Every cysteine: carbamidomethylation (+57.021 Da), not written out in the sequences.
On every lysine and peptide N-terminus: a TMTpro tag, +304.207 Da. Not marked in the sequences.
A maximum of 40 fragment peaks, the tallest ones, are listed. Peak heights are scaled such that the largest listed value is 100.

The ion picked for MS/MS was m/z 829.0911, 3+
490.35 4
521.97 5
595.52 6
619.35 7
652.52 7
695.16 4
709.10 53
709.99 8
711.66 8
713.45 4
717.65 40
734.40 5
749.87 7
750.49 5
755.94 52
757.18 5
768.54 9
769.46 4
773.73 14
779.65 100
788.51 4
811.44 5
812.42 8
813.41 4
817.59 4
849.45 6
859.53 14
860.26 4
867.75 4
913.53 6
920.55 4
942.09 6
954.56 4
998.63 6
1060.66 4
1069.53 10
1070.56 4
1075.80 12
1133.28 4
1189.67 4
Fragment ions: 768.54 y(4); 954.56 y(6); 1069.53 y(7); 812.42 b(5); 913.53 b(6); 1060.66 b(7); 1189.67 b(8); 595.52 b(8)(2+); 652.52 b(9)(2+); 709.10 b(10)(2+); 859.53 b(13)(2+); 1075.80 b(14)(2+); 1133.28 b(15)(2+); 750.49 y(4)-H2O; 769.46 y(4) isotope; 813.41 b(5) isotope; 1070.56 y(7) isotope
Best candidate: GFGFVTFENIDDAKDAM (fairly high, 90%)
Elemental formula: C100[13C]14H171N21[15N]4O34S
Calculated mass: 2484.2492 Da
Explained intensity: 34%
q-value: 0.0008
Organism: Homo sapiens
Measured neutral mass: 2484.251 Da
Specificity: one end was not made by the enzyme
Residues the ladder does not order: G1-V5, D12-A13, A16-M17

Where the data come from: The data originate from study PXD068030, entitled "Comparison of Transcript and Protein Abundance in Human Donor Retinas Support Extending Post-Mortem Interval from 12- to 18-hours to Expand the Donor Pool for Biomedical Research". The analysed material came from Homo sapiens. Experimental condition: material: retina (macular punch inferior to fovea); mixed in multiplex: post-mortem interval 12 h and 18 h, 7 donors; fraction: high pH fraction 29% acetonitrile. The protease used was trypsin. Acquisition details: instrument Orbitrap Eclipse, fragmentation CID. Fragments were measured at unit resolution, so match them within 0.5 m/z.